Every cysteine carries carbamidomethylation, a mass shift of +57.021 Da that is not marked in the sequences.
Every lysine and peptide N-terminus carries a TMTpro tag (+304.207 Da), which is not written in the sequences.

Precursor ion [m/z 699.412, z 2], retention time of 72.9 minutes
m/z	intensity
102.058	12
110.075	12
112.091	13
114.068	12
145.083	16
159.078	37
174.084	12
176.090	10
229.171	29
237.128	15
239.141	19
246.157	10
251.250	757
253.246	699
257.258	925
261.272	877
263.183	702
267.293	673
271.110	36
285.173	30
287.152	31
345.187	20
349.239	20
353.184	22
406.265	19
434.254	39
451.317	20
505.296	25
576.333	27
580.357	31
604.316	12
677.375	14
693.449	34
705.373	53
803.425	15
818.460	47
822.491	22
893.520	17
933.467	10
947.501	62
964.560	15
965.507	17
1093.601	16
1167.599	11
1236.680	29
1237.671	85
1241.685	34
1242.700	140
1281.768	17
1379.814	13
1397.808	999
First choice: EAAELEK
Match confidence: fairly confident
Modified residues: only the fixed ones
Theoretical neutral mass: 1396.8059 Da
Bond coverage: 6 of 6
Measured neutral mass: 1396.809 Da
Matched peaks:
m/z 451.32: y1 +K
m/z 580.36: y2 +E
m/z 693.45: y3 +L
m/z 822.49: y4 +E
m/z 893.52: y5 +A
m/z 964.56: y6 +A
m/z 434.25: b1 +E
m/z 505.30: b2 +A
m/z 576.33: b3 +A
m/z 705.37: b4 +E
m/z 818.46: b5 +L
m/z 947.50: b6 +E
m/z 406.27: a1
m/z 677.38: a4
m/z 1397.81: prec

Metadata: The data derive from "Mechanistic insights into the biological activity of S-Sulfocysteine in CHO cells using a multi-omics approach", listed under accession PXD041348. Sample origin: Cricetulus griseus. Sample conditions: run type: fraction series; strain: CHO-K1 GS; material: cells; extract: tryptic peptides, high pH reversed-phase fraction; fraction: fraction 1. The proteins were cleaved with trypsin. The instrument was timsTOF Pro.